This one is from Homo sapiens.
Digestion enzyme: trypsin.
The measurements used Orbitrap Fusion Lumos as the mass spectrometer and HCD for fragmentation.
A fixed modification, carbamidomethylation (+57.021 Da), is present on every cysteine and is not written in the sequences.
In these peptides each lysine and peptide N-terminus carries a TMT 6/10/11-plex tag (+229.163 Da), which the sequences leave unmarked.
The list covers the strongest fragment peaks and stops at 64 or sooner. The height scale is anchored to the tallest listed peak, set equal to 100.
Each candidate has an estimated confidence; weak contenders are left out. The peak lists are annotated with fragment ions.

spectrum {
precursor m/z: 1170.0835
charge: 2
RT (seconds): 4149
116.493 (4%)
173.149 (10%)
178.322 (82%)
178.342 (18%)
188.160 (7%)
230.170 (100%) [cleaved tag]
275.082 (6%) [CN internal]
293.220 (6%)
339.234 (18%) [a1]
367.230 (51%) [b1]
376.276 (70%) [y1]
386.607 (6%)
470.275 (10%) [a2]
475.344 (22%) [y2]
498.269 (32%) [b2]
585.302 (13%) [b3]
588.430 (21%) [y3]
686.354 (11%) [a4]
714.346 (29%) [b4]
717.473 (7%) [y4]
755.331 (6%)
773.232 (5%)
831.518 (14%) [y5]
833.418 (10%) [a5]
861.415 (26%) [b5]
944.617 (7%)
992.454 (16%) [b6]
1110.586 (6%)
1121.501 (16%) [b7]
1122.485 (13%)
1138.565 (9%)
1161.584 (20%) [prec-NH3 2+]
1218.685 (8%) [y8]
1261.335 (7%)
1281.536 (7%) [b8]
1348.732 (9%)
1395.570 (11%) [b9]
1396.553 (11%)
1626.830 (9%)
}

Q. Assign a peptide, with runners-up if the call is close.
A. HMSEFMECNLNELVK
ID confidence: near certain, 99%
Other possibilities: n/a

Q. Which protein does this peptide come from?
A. Proteasome subunit alpha type-1 (PSMA1, P25786), residues 175 to 189.

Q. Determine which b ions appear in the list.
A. b1, b2, b3, b4, b5, b6, b7, b8 and b9.

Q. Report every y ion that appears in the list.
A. y1, y2, y3, y4, y5 and y8.

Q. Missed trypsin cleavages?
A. Missed sites: 0.